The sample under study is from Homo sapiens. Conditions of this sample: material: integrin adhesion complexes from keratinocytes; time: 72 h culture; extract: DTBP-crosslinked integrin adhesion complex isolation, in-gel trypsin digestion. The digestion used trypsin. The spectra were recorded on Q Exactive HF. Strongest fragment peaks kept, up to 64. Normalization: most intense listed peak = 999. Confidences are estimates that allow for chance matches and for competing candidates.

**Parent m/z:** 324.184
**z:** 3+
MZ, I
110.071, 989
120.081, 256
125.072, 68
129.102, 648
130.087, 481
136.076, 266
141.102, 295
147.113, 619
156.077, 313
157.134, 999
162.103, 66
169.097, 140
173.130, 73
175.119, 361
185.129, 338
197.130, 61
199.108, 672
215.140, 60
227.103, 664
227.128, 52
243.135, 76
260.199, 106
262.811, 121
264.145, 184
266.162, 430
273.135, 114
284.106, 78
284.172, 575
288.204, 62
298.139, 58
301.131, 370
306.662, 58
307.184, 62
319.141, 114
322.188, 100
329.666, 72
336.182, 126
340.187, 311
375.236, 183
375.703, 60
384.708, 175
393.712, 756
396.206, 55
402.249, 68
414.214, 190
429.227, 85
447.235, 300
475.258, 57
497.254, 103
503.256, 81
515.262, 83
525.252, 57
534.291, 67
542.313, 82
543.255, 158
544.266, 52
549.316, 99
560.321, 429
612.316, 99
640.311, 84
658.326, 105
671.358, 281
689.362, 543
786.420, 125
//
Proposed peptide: IAPELYHK, 99%
Modifications: none; Explained intensity: 78%; Bond coverage: 7 of 7; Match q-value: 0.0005; From protein: Lysine--tRNA ligase (KARS1, Q15046)
Annotated peaks:
157.134: a2
110.071: immonium H
393.712: y6(2+)
199.108: int PE-28
227.103: int PE
129.102: y1-18
147.113: y1
284.172: y2
689.362: y5
130.087: y1-17
266.162: y2-18
560.321: y4
301.131: int YH
185.129: b2
340.187: int PEL
447.235: y3
141.102: int AP-28
671.358: y5-18
136.076: immonium Y
414.214: int LYH
384.708: y6-18(2+)
543.255: int ELYH
169.097: int AP
336.182: y5-18(2+)
786.420: y6
262.811: y6(3+)
273.135: int YH-28
429.227: y7(2+)
640.311: int PELYH
542.313: y4-18
243.135: int EL
215.140: int EL-28
298.139: int APE